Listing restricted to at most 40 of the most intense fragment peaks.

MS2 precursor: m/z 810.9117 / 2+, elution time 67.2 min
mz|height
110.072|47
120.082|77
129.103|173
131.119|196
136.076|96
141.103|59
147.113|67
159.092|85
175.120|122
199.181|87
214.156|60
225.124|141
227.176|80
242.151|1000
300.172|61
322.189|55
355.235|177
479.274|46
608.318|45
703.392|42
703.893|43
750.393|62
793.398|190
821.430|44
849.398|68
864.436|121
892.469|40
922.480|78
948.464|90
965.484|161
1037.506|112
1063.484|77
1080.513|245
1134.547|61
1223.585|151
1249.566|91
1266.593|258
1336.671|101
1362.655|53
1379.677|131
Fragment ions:
175.120 y(1)
322.189 y(2)
479.274 y(3)
608.318 y(4)
793.398 y(6)
864.436 y(7)
965.484 y(8)
1080.513 y(9)
1266.593 y(10)
1379.677 y(11)
242.151 b(2)
355.235 b(3)
948.464 y(8)-NH3
1063.484 y(9)-NH3
1249.566 y(10)-NH3
1362.655 y(11)-NH3
225.124 b(2)-NH3
214.156 a(2)
300.172 internal-LW
120.082 imm F
159.092 imm W
Interpretation: IQLWDTAGQER(cit)FR - 90%
Molecular formula: C72H109N21O22
Share of listed intensity explained: 67%
Bond coverage: 10 of 12
Measured neutral mass: 1619.809 Da

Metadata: The material is from Homo sapiens. Recorded for this sample: material: bladder tissue; method: LC-MS/MS, Q Exactive HF. Proteins were subjected to digestion with trypsin. Fragmentation type: HCD.